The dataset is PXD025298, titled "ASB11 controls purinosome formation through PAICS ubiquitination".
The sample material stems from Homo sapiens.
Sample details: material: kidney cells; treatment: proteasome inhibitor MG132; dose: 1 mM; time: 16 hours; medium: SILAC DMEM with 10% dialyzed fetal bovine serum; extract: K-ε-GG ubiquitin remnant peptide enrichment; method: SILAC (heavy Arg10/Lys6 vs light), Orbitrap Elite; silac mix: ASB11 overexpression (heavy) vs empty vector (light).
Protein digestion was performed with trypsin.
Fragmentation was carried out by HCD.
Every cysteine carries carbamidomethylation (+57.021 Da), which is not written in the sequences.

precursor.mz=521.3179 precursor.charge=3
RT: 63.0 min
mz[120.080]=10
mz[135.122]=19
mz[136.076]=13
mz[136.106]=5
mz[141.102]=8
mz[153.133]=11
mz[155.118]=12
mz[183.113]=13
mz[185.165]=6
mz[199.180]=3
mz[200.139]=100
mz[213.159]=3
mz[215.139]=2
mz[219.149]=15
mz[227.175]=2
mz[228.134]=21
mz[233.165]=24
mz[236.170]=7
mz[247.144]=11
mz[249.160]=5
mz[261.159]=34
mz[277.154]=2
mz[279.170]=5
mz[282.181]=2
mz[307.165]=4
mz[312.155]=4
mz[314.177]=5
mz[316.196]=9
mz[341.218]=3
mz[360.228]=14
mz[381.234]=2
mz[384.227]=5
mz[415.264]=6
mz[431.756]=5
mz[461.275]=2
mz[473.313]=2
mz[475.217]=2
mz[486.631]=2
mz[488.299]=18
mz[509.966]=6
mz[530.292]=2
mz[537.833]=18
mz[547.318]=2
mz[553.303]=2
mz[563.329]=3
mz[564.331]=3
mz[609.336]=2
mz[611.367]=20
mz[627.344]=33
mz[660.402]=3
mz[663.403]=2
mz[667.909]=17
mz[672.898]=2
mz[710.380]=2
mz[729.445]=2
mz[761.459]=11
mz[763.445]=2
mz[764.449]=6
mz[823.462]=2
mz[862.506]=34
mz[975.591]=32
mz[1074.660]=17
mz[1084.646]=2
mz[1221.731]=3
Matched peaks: 153.133 (y1) | 316.196 (y2) | 415.264 (y3) | 530.292 (y4) | 627.344 (y5) | 314.177 (y5++) | 761.459 (y6) | 381.234 (y6++) | 862.506 (y7) | 431.756 (y7++) | 975.591 (y8) | 1074.660 (y9) | 537.833 (y9++) | 1221.731 (y10) | 611.367 (y10++) | 667.909 (y11++) | 228.134 (b2) | 341.218 (b3) | 135.122 (y1-H2O) | 136.106 (y1-NH3) | 609.336 (y5-H2O) | 200.139 (a2) | 185.165 (int(VI-CO)) | 199.180 (int(IL-CO)) | 213.159 (int(VI)) | 215.139 (int(IT)) | 219.149 (int(FV-CO)) | 227.175 (int(IL)) | 233.165 (int(LF-CO)) | 236.170 (int(TK(+6.02))) | 247.144 (int(FV)) | 261.159 (int(LF)) | 312.155 (int(PDV)) | 360.228 (int(LFV)) | 461.275 (int(FVIT)) | 473.313 (int(ILFV)) | 475.217 (int(PDVY)) | 120.080 (imm F) | 136.076 (imm Y)
Proposed sequence: NILFVITK(+6.02)PDVYK(+6.02) - almost certain, 99%
Mods: a heavy SILAC label on K8 and a heavy SILAC label on K13; Calculated monoisotopic mass: 1560.9318 Da; Bonds covered: 11 of 12; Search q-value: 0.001